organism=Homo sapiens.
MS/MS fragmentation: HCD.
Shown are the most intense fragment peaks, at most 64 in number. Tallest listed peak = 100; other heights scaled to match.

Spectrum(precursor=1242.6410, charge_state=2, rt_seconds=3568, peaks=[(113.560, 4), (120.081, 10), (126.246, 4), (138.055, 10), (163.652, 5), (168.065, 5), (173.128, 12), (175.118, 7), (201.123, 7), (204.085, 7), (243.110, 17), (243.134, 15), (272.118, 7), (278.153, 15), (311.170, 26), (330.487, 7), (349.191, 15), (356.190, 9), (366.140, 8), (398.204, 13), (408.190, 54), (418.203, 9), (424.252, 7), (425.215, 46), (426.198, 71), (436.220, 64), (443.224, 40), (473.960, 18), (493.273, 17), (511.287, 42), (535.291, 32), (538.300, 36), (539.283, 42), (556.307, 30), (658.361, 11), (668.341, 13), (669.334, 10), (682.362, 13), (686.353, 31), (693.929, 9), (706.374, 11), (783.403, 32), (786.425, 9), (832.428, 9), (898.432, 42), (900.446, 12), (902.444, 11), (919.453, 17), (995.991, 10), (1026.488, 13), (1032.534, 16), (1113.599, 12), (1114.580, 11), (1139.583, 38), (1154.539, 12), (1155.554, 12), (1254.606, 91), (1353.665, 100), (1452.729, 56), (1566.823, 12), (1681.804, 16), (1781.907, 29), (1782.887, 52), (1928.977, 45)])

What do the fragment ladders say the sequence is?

The precursor m/z of 1242.6410 at charge 2+ translates to a neutral mass of 2483.267 Da.

y ladder as read from the C-terminus, with water plus a proton (19.018) as the base:
y2 278.153: +259.135 = a mass that would fit K + M
y3 349.191: +71.038 = A
y4 436.220: +87.029 = S
y5 535.291: +99.071 = V
y6 682.362: +147.071 = F
y7 783.403: +101.041 = T
y8 898.432: +115.029 = D
y9 1026.488: +128.056 = Q
y10 1139.583: +113.095 = L/I
y11 1254.606: +115.023 = D
y12 1353.665: +99.059 = V
y13 1452.729: +99.064 = V
y? 1781.907: +329.178 = residues not identified by this step
y? 1928.977: +147.070 = F
Last y -> MH+ (whole peptide): 555.30 = residues not identified by this step

b series, read from the N-terminus, starting from a proton (1.007):
b2 201.123: +200.116 = a mass that would fit L/I + S, or T + V
b? 443.224: +242.101 = a mass that would fit N + Q
b? 556.307: +113.083 = L/I
b? 919.453: +363.146 = residues not identified by this step
b? 1032.534: +113.081 = L/I

The complement of y 1781.907 lies 216.08 from b 919.453: a mass that would fit D + T, or E + S

Combined: [gap 200.116][gap 242.101]LF[gap 216.08]LVVDLQDTFVSA[gap 259.135]. These steps give only the mass of each gap. Mass does not tell L from I, so L stands for either.

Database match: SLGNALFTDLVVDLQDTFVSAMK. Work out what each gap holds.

The gap of 200.116 is SL, calculated 200.116.
The gap of 242.101 is GNA, calculated 242.102.
The gap of 216.08 is TD, calculated 216.075.
The gap of 259.135 is MK, calculated 259.135.
Its calculated mass is 2483.262 Da, and the precursor gives 2483.267.

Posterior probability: 99%
Fragment ions:
120.081	Imm-F
173.128	a2
201.123	b2
243.110	int. GNA
278.153	y2
349.191	y3
356.190	int. LGNA
425.215	b5-H2O
426.198	b5-NH3
436.220	y4
443.224	b5
535.291	y5
538.300	b6-H2O
539.283	b6-NH3
556.307	b6
668.341	y12-H2O²⁺
682.362	y6
686.353	b7-NH3
783.403	y7
786.425	b8-H2O
832.428	y15-NH3²⁺
898.432	y8
919.453	b9
1026.488	y9
1032.534	b10
1113.599	b11-H2O
1114.580	b11-NH3
1139.583	y10
1254.606	y11
1353.665	y12
1452.729	y13
1781.907	y16
1928.977	y17